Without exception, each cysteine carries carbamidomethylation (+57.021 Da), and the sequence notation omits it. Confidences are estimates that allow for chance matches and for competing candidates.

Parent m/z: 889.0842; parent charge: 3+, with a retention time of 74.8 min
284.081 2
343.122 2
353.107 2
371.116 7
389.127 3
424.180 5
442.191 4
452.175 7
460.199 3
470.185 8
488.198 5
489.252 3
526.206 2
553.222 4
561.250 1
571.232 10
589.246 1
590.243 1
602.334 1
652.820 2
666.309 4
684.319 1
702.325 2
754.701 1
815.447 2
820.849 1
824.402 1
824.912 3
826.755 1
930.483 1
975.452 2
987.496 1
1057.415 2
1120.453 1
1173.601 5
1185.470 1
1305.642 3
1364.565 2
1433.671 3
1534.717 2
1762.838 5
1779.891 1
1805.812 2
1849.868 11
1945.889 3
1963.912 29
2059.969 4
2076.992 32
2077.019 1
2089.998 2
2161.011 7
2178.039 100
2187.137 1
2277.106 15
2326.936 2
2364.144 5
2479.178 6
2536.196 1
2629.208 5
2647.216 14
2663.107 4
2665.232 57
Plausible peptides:
1. EGDSVTLNSDLTEMKDDNVIQWR, 99%
Modifications: none
Calculated mass: 2664.2337 Da
Precursor error: -1.1 ppm
Matched intensity: 80%
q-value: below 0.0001
Fragment annotation:
371.116,b4-H2O
389.127,b4
460.199,a5
470.185,b5-H2O
488.198,b5
489.252,y3
561.250,a6
571.232,b6-H2O
589.246,b6
602.334,y4
652.820,y10^2+
684.319,b7-H2O
702.325,b7
815.447,y6
824.402,y13^2+
930.483,y7
1173.601,y9
1433.671,y11
1534.717,y12
1762.838,y14
1849.868,y15
1945.889,y16-H2O
1963.912,y16
2059.969,y17-NH3
2076.992,y17
2161.011,y18-NH3
2178.039,y18
2277.106,y19
2364.144,y20
2479.178,y21
2536.196,y22
2665.232,precursor

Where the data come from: Proteolytic enzyme: trypsin. MS instrument: timsTOF Pro.